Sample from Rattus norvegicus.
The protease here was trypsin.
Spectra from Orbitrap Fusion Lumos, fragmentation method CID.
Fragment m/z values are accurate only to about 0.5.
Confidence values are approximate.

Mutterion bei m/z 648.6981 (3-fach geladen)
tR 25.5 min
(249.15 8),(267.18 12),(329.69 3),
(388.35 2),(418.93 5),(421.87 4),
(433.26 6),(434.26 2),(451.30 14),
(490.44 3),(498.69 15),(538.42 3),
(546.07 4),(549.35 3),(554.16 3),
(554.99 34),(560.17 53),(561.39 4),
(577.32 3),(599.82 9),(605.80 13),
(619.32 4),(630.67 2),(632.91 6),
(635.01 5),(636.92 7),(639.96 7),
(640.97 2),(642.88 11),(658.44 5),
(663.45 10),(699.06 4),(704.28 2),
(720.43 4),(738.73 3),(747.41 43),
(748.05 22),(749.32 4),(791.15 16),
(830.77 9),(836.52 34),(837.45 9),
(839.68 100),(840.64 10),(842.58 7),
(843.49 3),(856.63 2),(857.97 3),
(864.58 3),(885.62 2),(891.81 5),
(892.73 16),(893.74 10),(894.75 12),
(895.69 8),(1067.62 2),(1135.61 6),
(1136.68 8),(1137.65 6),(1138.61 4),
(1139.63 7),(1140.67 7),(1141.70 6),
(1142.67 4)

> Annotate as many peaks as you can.
mz,ion
538.42,y2
836.52,y5
635.01,y6++
663.45,y7++
699.06,y8++
791.15,y10++
839.68,y11++
560.17,y11+++
605.80,y12+++
267.18,b2
619.32,b6
554.99,b8++
830.77,y11-H2O++
249.15,b2-H2O
451.30,y1 or b4
498.69,b12+++ or y9+++
747.41,b12++ or y9++
642.88,precursor-H2O+++
837.45,y5 isotope

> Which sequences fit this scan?
[+42.0106]-SHPSPAGK[+304.2071]PSNSK[+304.2071] (prob. 99%)